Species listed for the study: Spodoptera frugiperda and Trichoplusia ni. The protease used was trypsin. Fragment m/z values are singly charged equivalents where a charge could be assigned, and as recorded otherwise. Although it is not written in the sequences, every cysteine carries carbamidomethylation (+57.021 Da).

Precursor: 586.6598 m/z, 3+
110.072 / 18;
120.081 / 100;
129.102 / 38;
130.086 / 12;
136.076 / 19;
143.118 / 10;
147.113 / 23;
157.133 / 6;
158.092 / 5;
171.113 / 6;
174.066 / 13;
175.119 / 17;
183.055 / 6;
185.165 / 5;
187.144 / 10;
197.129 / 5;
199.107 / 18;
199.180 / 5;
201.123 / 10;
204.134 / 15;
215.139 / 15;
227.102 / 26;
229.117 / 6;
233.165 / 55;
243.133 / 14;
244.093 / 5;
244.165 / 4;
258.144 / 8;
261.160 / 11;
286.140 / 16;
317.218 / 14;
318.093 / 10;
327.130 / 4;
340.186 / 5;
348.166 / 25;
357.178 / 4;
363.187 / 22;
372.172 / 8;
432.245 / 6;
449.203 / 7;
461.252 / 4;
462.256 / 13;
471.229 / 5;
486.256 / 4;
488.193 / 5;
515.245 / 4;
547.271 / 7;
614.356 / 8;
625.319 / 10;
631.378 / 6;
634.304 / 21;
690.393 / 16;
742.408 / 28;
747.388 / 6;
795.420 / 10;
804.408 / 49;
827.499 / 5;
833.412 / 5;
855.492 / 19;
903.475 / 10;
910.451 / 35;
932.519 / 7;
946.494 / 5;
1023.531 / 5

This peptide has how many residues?
Residues: 17.

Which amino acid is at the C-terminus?
Lysine, i.e. K.

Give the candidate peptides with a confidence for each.
  KVGTLDQLVGLSDDLGK - very high

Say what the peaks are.
y8+: 804.408
y1-H2O+: 129.102
b7+: 742.408
y1+: 147.113
y6+: 634.304
b8+: 855.492
DLG internal: 286.140
y2+: 204.134
y3+: 317.218
y1-NH3+: 130.086
SDD internal: 318.093
y9+: 903.475
b6+: 614.356
VGT internal: 258.144
y5+: 547.271
y4+: 432.245
y7+: 747.388
a8+: 827.499
LDQ internal: 357.178

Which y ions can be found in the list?
y1, y2, y3, y4, y5, y6, y7, y8 and y9.

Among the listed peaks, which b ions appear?
b6, b7 and b8.